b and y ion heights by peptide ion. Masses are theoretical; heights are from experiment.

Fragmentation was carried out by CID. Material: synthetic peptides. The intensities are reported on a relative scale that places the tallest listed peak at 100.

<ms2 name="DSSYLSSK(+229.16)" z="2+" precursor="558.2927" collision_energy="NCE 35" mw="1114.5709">
<moz>203.0663 290.0983 376.2757 413.7472 453.1616 457.2632 463.3078 500.7793 550.3398 566.2457 653.2777 663.4238 740.3098 826.4872 913.5192</moz>
<RelativeIntensity>1 3 37 7 12 10 47 2 100 19 20 43 10 6 1</RelativeIntensity>
<label>"b2" "b3" "y1" "y5(2+)" "b4" "y6(2+)" "y2" "y7(2+)" "y3" "b5" "b6" "y4" "b7" "y5" "y6"</label>
</ms2>

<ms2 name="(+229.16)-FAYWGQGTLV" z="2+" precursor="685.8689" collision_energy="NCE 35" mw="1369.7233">
<moz>231.1703 574.3195 611.3391 760.3988 797.4184 854.4398 982.4984 1039.5199 1140.5675</moz>
<RelativeIntensity>8 33 33 100 33 8 25 8 42</RelativeIntensity>
<label>"y2" "y6" "b3" "y7" "b4" "b5" "b6" "b7" "b8"</label>
</ms2>

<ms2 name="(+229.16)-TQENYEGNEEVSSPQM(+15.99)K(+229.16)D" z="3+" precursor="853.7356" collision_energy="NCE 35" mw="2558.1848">
<moz>331.2179 432.2284 475.7444 491.3027 519.2604 568.7946 588.3190 633.3159 638.3381 697.8372 702.3620 754.8586 766.3967 783.3694 863.4494 865.4253 929.4224 950.4814 994.4679 1037.5134 1051.4894 1136.5819 1165.5323 1213.5809 1294.5750 1394.6671 1423.6174 1522.6859 1609.7179 1696.7500</moz>
<RelativeIntensity>3 34 34 10 21 3 11 13 20 34 26 11 100 16 41 20 16 38 18 44 16 10 13 3 7 7 3 11 8 3</RelativeIntensity>
<label>"b1" "y5(2+)" "y6(2+)" "y2" "y7(2+)" "y8(2+)" "b3" "y9(2+)" "y3" "y10(2+)" "b4" "y11(2+)" "y4" "y12(2+)" "y5" "b5" "y14(2+)" "y6" "b6" "y7" "b7" "y8" "b8" "b17(2+)" "b9" "y10" "b10" "b11" "b12" "b13"</label>
</ms2>

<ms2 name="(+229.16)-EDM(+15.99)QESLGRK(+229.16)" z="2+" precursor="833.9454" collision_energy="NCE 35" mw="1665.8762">
<moz>376.2757 474.2397 597.3291 654.8426 702.4824 789.5144 1193.6510</moz>
<RelativeIntensity>20 80 100 60 20 60 60</RelativeIntensity>
<label>"y1" "b2" "y8(2+)" "y9(2+)" "y4" "y5" "y8"</label>
</ms2>

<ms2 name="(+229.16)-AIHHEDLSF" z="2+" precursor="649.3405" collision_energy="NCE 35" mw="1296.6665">
<moz>253.1183 301.2073 344.7083 409.2296 414.2914 466.7430 523.2850 551.3503 566.8011 610.2719 688.4092 747.3308 817.4518 884.3897 932.4788 1045.5629</moz>
<RelativeIntensity>2 3 8 23 7 100 75 25 45 3 11 11 7 3 3 1</RelativeIntensity>
<label>"y2" "b1" "b4(2+)" "b5(2+)" "b2" "b6(2+)" "b7(2+)" "b3" "b8(2+)" "y5" "b4" "y6" "b5" "y7" "b6" "b7"</label>
</ms2>

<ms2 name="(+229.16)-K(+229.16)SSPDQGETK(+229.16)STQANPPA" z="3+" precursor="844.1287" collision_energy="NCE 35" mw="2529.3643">
<moz>284.1605 487.2896 644.3509 686.8671 873.5037 917.0197 967.5435 973.5718 1031.5729 1067.0914 1124.1128</moz>
<RelativeIntensity>8 5 1 2 3 1 1 2 5 11 100</RelativeIntensity>
<label>"y3" "b5(2+)" "b8(2+)" "y11(2+)" "b10(2+)" "b11(2+)" "b12(2+)" "b5" "b13(2+)" "b14(2+)" "b15(2+)"</label>
</ms2>

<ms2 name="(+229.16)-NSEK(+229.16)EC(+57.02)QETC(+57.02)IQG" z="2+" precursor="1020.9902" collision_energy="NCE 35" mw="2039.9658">
<moz>344.2131 431.2452 560.2878 578.2603 603.8131 667.8423 732.3636 782.8875 835.3615 849.3873 862.9028 917.5457 919.4449 983.4742 995.3921 1046.5883 1206.6189 1334.6775 1463.7201 1481.6926 1564.7677 1697.7672 1724.7983 1837.8824</moz>
<RelativeIntensity>3 1 4 2 2 9 31 20 1 20 87 9 63 100 3 10 2 3 7 4 5 2 1 2</RelativeIntensity>
<label>"b1" "b2" "b3" "y5" "b6(2+)" "b7(2+)" "b8(2+)" "b9(2+)" "y7" "y12(2+)" "b10(2+)" "b4" "b11(2+)" "b12(2+)" "y8" "b5" "b6" "b7" "b8" "y10" "b9" "y12" "b10" "b11"</label>
</ms2>

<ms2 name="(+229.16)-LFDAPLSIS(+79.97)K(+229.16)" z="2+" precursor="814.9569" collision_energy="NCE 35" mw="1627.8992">
<moz>343.2543 376.2757 428.7408 490.3227 512.7857 543.2741 570.2992 605.3496 643.8334 656.3582 676.3867 743.3902 773.4395 856.4742 886.5236 953.5270 973.5556 1024.5641 1086.6396 1139.5911 1253.6381 1286.6595</moz>
<RelativeIntensity>8 23 4 7 1 6 4 100 3 3 24 6 3 10 9 10 5 30 7 5 4 5</RelativeIntensity>
<label>"b1" "y1" "y5(2+)" "b2" "y7(2+)" "y2" "y8(2+)" "b3" "y9(2+)" "y3" "b4" "y4" "b5" "y5" "b6" "y6" "b7" "y7" "b8" "y8" "b9" "y9"</label>
</ms2>